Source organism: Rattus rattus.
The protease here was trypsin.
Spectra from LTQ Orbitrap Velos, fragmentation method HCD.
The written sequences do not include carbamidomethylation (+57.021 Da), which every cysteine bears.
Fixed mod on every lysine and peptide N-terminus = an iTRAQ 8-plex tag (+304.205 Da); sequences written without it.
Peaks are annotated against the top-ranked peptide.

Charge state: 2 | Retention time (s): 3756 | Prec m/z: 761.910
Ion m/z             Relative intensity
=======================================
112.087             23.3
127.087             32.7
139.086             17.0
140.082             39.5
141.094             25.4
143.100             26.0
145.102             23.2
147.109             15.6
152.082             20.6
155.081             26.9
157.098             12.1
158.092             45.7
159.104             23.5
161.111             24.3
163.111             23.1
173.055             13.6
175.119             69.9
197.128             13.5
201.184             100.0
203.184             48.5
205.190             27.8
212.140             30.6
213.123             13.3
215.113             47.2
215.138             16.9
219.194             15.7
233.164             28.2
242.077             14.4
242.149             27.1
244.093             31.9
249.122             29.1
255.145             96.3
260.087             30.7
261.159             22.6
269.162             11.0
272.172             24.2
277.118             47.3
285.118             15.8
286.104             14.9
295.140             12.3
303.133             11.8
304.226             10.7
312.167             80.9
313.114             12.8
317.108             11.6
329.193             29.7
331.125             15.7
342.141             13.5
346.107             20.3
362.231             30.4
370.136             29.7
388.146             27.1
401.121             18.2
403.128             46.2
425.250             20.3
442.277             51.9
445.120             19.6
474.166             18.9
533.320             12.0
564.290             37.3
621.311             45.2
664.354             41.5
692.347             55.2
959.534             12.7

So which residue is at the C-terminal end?
Arginine, R.

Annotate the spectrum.
  175.119 y1 +R
  272.172 y2 +P
  329.193 y3 +G
  442.277 y4 +L
  959.534 y9
  362.231 b1 +G
  564.290 b3 +SD
  621.311 b4 +G
  692.347 b5 +A
  158.092 y1-NH3
  255.145 y2-NH3
  312.167 y3-NH3
  425.250 y4-NH3
  664.354 a5
  242.077 internal-SDG-H2O
  242.149 internal-GAI
  244.093 internal-DGA
  260.087 internal-SDG
  331.125 internal-SDGA
  112.087 immonium R-NH3

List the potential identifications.
GSDGAIFELGPR 0.99